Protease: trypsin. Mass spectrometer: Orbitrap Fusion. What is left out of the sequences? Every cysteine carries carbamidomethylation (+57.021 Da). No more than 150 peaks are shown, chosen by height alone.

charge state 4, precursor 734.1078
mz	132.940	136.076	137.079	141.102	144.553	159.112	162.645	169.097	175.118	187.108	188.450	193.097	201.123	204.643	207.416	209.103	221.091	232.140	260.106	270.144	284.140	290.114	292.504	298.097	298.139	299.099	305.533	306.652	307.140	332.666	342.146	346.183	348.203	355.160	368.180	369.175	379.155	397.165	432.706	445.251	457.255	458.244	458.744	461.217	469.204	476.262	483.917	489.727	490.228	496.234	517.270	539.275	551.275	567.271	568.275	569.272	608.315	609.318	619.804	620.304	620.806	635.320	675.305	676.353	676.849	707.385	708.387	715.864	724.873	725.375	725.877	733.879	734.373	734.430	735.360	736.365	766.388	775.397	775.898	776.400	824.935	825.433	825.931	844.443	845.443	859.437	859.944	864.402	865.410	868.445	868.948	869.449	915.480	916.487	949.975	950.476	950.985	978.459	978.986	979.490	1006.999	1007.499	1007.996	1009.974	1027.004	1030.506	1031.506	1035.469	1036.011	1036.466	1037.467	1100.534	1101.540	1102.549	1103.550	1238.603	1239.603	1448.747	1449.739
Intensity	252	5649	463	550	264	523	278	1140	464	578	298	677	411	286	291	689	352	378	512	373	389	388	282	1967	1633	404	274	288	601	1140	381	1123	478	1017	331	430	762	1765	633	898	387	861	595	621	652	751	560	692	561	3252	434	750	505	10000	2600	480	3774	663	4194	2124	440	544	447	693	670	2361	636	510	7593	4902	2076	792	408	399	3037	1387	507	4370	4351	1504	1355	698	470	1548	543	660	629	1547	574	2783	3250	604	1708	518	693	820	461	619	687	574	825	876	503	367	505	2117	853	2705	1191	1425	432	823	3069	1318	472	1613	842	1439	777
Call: HCVVAPAEGGGYSVTPLHADAHVYVNGR, 0.99
PTMs: only the fixed ones | Molecular formula: C128H193N39O39S | Monoisotopic mass: 2932.4039 Da | Precursor error: -0.6 ppm | Backbone bonds with an ion: 26 of 27 | Neutral mass: 2932.402 Da | Stretches of unproven order: H1-C2
Labelled peaks: b5 (567.271), y13²⁺ (724.873), Y immonium (136.076), y13²⁺ iso1 (725.375), y14²⁺ (775.397), y14²⁺ iso1 (775.898), y11²⁺ (619.804), y5 (608.315), b4 (496.234), y16²⁺ iso1 (868.948), y10 (1101.540), y16²⁺ (868.445), b11 (1035.469), b5 iso1 (568.275), y6 (707.385), y11²⁺ iso1 (620.304), y9 (1030.506), y13²⁺ iso2 (725.877), b2 (298.097), b3 (397.165), y8 (915.480), int. PAE (298.139), y11 (1238.603), y7 (844.443), b8 (864.402), y14²⁺ iso2 (776.400), y13 (1448.747), b11 iso1 (1036.466), y15²⁺ (824.935), y10 iso1 (1102.549), b6²⁺ (332.666), int. AP (169.097), y3 (346.183), int. PAEG (355.160), y4 (445.251), y19²⁺ iso1 (1007.499), y8²⁺ (458.244), y9 iso1 (1031.506), y11 iso1 (1239.603), y19²⁺ (1006.999), y17²⁺ iso1 (950.476), y13 iso1 (1449.739), b3-H2O (379.155), a5 (539.275), y15²⁺ iso1 (825.433), y12²⁺ (676.353), y17²⁺ (949.975), b10²⁺ (489.727), int. HA (209.103), int. GY-CO (193.097), y12²⁺ iso1 (676.849), y5 iso1 (609.318), y16-H2O²⁺ (859.437), int. PAEGGG (469.204), y6 iso1 (708.387), b8²⁺ (432.706), y16-H2O²⁺ iso1 (859.944), b9²⁺ (461.217), y16²⁺ iso2 (869.449), y8²⁺ iso1 (458.744), int. SV (187.108), b8 iso1 (865.410), b10²⁺ iso1 (490.228), int. AP-CO (141.102), y7 iso1 (845.443), int. SV-CO (159.112), y8 iso1 (916.487), int. CV (260.106), y13-H2O²⁺ (715.864), y14-H2O²⁺ (766.388), y10²⁺ (551.275), y20-NH3²⁺ (1027.004), y19²⁺ iso2 (1007.996), int. PLH (348.203), y10 iso2 (1103.550), y15²⁺ iso2 (825.931), y1 (175.118), Y immonium iso1 (137.079), y17²⁺ iso2 (950.985), y11²⁺ iso2 (620.806), y14³⁺ (517.270), b11 iso2 (1037.467), int. APAE (369.175), int. VT (201.123), b2 iso1 (299.099), b5²⁺ (284.140), y2 (232.140), b20²⁺ (1009.974), int. GY (221.091), b7²⁺ (368.180)